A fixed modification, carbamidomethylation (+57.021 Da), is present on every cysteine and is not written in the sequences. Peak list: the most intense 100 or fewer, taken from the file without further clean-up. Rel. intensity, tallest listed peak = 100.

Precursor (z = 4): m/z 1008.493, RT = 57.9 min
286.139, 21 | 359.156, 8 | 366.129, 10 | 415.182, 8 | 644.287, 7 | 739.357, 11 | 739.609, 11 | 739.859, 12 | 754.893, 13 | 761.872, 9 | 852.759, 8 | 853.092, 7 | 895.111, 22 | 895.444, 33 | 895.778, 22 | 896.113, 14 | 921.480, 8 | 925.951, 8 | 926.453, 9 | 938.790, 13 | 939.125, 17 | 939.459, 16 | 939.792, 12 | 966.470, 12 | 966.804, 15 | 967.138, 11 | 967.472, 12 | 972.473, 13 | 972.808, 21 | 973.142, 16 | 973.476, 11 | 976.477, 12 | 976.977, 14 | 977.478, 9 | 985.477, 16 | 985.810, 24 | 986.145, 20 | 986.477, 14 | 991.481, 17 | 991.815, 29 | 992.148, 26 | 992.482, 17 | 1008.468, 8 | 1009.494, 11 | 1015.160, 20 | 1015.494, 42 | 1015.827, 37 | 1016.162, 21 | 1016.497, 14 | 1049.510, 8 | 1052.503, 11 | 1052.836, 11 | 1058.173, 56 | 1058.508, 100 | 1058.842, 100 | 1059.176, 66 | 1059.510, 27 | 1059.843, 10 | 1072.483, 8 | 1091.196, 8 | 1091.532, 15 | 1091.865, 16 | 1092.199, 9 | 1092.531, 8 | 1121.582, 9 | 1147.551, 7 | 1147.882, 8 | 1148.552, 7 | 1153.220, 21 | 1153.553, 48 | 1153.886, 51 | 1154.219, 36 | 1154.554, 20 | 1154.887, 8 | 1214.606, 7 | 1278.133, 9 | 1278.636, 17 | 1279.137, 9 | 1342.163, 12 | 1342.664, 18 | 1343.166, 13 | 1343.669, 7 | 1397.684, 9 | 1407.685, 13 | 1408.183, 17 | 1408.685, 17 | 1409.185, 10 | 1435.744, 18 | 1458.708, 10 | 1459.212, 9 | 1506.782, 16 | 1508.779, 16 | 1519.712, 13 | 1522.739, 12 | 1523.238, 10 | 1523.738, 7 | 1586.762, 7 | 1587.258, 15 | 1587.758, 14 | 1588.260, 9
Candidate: YDSLWAAAGHPHAVFNLTPHQLQQMTGAEVADVAAGSVA
Confidence: 0.99
Modifications: none
Formula: C179H268N50O55S
Monoisotopic mass: 4029.9432 Da
Share of listed intensity explained: 71%
Bonds covered: 13 of 38
Protein: Uncharacterized conserved protein containing prolyl-tRNA synthetase domain (H16_A0187, Q0KF82)
Organism: Cupriavidus necator
Residues the ladder does not order: Y1-S3, L4-H10, P11-L17, P19-Q23, A31-D32, V33-A39
Assigned peaks: internal VAD 286.139; internal TGAE 359.156; b_3 366.129; internal EVAD 415.182; b_24^3+ 895.111; b_24^3+ iso1 895.444; b_24^3+ iso2 895.778; b_24^3+ iso3 896.113; b_17^2+ 925.951; b_17^2+ iso1 926.453; b_25^3+ 938.790; b_25^3+ iso1 939.125; b_25^3+ iso2 939.459; b_25^3+ iso3 939.792; b_26^3+ 972.473; b_26^3+ iso1 972.808; b_26^3+ iso2 973.142; b_26^3+ iso3 973.476; b_18^2+ 976.477; b_18^2+ iso1 976.977; b_18^2+ iso2 977.478; b_27^3+ 991.481; b_27^3+ iso1 991.815; b_27^3+ iso2 992.148; b_27^3+ iso3 992.482; b_28^3+ 1015.160; b_28^3+ iso1 1015.494; b_28^3+ iso2 1015.827; b_28^3+ iso3 1016.162; b_29^3+ 1058.173; b_29^3+ iso1 1058.508; b_29^3+ iso2 1058.842; b_29^3+ iso3 1059.176; b_10 1072.483; b_30^3+ 1091.196; b_30^3+ iso1 1091.532; b_30^3+ iso2 1091.865; b_30^3+ iso3 1092.199; b_32^3+ 1153.220; b_32^3+ iso1 1153.553; b_32^3+ iso2 1153.886; b_32^3+ iso3 1154.219; b_23^2+ 1278.133; b_23^2+ iso1 1278.636; b_23^2+ iso2 1279.137; b_24^2+ 1342.163; b_24^2+ iso1 1342.664; b_24^2+ iso2 1343.166; b_24^2+ iso3 1343.669; b_25^2+ 1407.685; b_25^2+ iso1 1408.183; b_25^2+ iso2 1408.685; b_25^2+ iso3 1409.185; b_29^2+ 1586.762; b_29^2+ iso1 1587.258; b_29^2+ iso2 1587.758; b_29^2+ iso3 1588.260

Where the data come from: The biological material was derived from Cupriavidus necator H16. The sample: strain: H16 (DSM 428); genome: GCA_000009285.2; material: whole cells; setting: chemostat steady state; medium: minimal medium, ammonium limitation (fructose carbon source); dilution rate: 0.20 per hour. Proteolytic enzyme: trypsin. Precursors were fragmented using HCD; instrument: Q Exactive HF.